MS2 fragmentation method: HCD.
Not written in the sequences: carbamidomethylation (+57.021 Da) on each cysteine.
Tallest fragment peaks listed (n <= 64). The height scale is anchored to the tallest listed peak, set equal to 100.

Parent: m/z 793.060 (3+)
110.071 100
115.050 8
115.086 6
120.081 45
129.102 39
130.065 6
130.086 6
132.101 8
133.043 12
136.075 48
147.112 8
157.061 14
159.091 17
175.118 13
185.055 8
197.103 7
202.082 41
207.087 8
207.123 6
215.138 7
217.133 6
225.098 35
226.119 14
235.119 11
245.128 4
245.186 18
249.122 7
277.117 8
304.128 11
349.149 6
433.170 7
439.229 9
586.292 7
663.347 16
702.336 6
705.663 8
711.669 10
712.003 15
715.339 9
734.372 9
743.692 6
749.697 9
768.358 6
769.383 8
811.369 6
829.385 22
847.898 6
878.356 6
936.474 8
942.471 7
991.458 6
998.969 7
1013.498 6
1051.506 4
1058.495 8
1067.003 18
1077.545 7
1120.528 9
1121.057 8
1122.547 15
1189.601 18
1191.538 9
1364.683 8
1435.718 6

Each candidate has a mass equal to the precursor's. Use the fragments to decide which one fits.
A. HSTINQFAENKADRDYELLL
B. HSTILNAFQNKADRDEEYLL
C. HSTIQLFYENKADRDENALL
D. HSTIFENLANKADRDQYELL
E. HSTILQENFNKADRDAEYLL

D, sequence HSTIFENLANKADRDQYELL. Matched ions (b and y): 5 for A, 6 for B, 5 for C, 15 for D and 5 for E.

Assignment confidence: 90%
Peak identities: H immonium = 110.071 | F immonium = 120.081 | y1 = 132.101 | Y immonium = 136.075 | a2 = 197.103 | b2-H2O = 207.087 | int TI = 215.138 | b2 = 225.098 | y2 = 245.186 | int FE-CO = 249.122 | int FE = 277.117 | b4 = 439.229 | b5 = 586.292 | b6 = 715.339 | b7-H2O = 811.369 | b7 = 829.385 | y7 = 936.474 | b8 = 942.471 | b9 = 1013.498 | y8 = 1051.506 | b18-NH3++ = 1058.495 | b18++ = 1067.003 | y9 = 1122.547 | y11 = 1364.683 | y12 = 1435.718